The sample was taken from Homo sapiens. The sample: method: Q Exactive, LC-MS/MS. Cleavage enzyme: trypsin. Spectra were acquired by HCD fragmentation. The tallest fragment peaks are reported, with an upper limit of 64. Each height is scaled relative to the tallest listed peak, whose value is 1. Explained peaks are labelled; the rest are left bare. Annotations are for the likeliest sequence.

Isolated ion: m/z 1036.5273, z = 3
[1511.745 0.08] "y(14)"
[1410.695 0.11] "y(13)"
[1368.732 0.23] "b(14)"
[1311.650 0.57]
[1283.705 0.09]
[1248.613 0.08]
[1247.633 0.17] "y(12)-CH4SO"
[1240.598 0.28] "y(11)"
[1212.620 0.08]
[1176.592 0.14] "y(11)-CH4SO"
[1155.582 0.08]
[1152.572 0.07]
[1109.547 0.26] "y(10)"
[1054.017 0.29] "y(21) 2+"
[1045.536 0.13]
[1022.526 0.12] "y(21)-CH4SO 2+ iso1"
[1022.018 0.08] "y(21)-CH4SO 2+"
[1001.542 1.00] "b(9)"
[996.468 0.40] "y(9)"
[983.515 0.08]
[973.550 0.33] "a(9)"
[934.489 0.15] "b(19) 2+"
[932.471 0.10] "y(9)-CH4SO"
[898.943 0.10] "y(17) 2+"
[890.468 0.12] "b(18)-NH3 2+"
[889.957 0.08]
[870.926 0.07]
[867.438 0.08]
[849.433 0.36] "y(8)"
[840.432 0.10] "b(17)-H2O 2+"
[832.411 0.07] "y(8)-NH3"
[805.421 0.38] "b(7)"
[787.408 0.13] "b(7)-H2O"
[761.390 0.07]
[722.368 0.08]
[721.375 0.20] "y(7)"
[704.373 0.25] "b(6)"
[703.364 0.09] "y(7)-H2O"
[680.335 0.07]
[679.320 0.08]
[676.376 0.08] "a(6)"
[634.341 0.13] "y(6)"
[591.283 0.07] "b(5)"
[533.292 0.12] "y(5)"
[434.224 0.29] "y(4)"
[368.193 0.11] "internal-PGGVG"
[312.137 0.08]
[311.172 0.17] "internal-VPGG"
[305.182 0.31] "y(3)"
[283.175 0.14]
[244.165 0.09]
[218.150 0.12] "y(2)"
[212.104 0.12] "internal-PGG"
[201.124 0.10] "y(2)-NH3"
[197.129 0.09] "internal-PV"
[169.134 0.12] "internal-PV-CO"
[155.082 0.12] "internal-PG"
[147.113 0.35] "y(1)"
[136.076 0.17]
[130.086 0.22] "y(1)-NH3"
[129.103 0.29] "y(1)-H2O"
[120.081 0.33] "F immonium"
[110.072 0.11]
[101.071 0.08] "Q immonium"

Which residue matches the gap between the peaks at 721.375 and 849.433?
Here the gap is 128.058, a match for glutamine (Q) with its residue mass of 128.059.

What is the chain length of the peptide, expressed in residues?
Number of residues: 30.

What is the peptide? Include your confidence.
ERASFITPVPGGVGPMTVAMLM(+15.99)QSTVESAK
Match confidence: very strong, 99%